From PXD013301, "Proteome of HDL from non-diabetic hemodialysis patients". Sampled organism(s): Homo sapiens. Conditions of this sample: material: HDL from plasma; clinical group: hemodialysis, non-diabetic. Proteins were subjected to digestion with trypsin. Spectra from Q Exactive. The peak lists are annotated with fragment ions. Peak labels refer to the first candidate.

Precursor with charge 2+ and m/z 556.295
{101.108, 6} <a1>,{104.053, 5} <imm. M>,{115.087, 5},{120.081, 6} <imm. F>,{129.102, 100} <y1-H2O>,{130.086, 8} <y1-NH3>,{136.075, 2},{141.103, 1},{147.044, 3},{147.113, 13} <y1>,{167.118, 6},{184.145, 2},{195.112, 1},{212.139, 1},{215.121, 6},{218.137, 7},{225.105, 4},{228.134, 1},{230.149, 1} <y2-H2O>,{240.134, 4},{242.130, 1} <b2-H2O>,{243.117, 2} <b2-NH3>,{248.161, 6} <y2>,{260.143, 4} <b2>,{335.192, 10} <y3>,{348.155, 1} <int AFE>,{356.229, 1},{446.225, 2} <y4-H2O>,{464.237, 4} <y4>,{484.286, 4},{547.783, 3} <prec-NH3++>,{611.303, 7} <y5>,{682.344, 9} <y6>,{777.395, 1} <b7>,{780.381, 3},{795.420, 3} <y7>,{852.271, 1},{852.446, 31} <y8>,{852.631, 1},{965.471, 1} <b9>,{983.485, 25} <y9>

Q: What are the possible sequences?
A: KMGLAFESTK, 0.99

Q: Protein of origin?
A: Apolipoprotein B-100 (APOB, P04114), residues 305 to 314.

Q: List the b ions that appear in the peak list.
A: b2, b7 and b9.

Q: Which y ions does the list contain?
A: y1, y2, y3, y4, y5, y6, y7, y8 and y9.